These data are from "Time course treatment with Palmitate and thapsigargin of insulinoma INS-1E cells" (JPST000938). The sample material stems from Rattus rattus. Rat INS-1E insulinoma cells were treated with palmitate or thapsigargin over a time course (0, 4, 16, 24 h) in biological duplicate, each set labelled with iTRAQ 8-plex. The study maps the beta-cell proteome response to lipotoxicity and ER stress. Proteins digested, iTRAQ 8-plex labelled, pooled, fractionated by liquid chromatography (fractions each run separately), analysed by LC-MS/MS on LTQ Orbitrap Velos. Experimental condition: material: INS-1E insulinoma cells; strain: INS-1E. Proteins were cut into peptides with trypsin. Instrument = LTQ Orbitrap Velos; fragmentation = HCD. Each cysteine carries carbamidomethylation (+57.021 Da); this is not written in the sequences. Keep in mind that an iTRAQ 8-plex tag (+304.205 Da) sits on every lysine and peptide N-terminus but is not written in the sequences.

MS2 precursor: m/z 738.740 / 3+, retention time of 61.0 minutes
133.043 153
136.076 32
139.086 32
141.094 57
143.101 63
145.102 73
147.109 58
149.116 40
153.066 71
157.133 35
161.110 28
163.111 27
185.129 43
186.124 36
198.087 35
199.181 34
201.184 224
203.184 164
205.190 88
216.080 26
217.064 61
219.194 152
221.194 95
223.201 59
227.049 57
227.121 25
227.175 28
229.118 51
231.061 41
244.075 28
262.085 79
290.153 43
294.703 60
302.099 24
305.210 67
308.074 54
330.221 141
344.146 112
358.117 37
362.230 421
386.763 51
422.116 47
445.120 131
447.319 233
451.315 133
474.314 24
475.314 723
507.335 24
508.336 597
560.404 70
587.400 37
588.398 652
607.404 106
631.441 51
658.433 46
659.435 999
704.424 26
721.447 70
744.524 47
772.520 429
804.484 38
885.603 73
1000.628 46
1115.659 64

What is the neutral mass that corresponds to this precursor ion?
It is 2213.198 Da, since (m/z − 1.00728) × 3 gives that value.

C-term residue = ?
Lysine, K.

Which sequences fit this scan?
GIIAILDDACM[Oxidation]NVGK [0.99]

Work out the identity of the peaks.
{"immonium C(cam)": 133.043, "internal IA-CO": 157.133, "internal IA": 185.129, "internal II-CO": 199.181, "internal II": 227.175, "internal LD": 229.118, "internal DD": 231.061, "internal M[Oxidation]N": 262.085, "internal DDA": 302.099, "whole tag": 305.210, "internal CM[Oxidation]": 308.074, "internal LDD": 344.146, "b1": 362.230, "internal CM[Oxidation]N": 422.116, "a2": 447.319, "y1": 451.315, "b2": 475.314, "y2": 508.336, "a3": 560.404, "b3": 588.398, "y3": 607.404, "a4": 631.441, "b4": 659.435, "y4-NH3": 704.424, "y4": 721.447, "a5": 744.524, "b5": 772.520, "y5-CH4SO": 804.484, "b6": 885.603, "b7": 1000.628, "b8": 1115.659}